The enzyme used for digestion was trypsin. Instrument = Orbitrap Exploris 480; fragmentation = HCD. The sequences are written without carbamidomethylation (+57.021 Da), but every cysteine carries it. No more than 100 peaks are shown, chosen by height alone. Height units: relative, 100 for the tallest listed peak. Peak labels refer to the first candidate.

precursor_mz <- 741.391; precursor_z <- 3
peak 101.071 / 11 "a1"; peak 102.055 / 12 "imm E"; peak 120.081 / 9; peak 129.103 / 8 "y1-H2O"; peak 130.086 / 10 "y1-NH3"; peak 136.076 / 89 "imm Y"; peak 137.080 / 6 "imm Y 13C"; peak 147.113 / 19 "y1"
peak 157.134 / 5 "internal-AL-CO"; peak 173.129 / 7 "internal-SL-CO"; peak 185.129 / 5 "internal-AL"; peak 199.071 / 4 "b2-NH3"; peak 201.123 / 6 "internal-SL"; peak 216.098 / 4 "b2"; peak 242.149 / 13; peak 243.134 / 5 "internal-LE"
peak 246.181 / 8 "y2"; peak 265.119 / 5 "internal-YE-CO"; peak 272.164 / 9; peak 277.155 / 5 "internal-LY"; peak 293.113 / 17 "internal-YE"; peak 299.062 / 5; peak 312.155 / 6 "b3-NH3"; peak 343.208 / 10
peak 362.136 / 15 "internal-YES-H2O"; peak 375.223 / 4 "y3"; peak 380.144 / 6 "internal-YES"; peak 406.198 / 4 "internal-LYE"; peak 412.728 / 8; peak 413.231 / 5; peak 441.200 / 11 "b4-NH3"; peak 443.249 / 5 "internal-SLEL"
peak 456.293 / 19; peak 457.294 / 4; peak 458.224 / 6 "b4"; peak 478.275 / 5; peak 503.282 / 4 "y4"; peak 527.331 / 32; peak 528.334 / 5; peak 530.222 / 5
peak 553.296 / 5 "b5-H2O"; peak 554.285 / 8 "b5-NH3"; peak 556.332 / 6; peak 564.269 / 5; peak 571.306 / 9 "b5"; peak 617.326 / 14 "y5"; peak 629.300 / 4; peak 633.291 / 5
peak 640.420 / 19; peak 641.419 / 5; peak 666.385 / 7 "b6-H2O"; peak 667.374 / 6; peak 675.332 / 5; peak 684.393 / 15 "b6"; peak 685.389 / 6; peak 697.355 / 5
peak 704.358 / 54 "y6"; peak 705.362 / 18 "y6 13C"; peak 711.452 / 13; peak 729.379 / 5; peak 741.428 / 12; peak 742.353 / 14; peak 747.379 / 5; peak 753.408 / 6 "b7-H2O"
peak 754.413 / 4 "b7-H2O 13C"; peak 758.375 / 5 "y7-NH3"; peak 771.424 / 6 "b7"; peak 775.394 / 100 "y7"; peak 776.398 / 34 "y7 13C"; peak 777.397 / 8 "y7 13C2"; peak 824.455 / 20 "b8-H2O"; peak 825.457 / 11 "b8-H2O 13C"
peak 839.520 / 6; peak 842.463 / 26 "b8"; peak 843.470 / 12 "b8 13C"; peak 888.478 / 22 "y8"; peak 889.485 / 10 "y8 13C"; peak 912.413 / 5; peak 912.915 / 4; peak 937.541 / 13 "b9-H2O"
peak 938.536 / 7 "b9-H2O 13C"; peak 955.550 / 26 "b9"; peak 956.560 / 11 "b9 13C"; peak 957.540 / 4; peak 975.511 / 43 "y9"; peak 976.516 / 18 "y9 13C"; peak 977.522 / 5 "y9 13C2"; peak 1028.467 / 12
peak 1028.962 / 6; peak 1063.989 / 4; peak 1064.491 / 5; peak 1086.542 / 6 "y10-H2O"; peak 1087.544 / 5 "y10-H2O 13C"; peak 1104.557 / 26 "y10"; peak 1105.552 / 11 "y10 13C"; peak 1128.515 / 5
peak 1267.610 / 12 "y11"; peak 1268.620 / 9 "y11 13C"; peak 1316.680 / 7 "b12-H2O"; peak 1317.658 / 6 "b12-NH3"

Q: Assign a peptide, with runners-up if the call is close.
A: {"QSLELISALYESIASNQEVK": 0.99}

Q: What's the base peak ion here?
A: m/z 775.394: y7, the last 7 residues (ASNQEVK), charge 1+.

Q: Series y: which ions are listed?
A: y1, y2, y3, y4, y5, y6, y7, y8, y9, y10 and y11.

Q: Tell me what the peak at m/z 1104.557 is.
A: The ion at m/z 1104.557 is y10, corresponding to the last 10 residues (ESIASNQEVK), charge 1+.